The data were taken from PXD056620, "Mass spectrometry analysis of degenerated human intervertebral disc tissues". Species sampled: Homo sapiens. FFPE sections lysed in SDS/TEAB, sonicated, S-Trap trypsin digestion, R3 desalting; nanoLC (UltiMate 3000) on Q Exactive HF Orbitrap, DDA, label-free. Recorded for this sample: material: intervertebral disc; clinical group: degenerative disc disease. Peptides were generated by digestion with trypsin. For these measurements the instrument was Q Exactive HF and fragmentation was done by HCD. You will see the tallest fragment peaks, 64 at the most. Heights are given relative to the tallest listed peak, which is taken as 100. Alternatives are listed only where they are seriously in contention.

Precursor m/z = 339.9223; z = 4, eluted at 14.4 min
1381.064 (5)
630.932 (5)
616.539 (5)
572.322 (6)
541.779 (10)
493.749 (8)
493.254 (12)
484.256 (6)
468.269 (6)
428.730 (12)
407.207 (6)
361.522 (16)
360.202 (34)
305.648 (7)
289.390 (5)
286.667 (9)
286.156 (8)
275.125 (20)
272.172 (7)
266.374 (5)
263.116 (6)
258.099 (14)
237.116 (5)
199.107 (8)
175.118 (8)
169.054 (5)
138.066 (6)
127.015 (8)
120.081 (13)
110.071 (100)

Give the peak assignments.
175.118 is y1, 272.172 is y2, 572.322 is y5, 286.667 is y5++, 360.202 is y6++, 428.730 is y7++, 286.156 is y7+++, 493.254 is y8++, 541.779 is y9++, 361.522 is y9+++, 407.207 is y10+++, 275.125 is b2, 138.066 is b2++, 468.269 is y4-NH3, 110.071 is imm(H), 120.081 is imm(F)

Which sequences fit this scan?
HHPEHFSGRPR
Certainty: confident

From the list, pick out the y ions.
y1, y2, y5, y6, y7, y8, y9 and y10.

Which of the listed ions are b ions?
b2.

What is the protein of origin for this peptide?
Fibronectin (FN1, P02751), residues 1483 to 1493.

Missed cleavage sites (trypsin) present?
None were missed.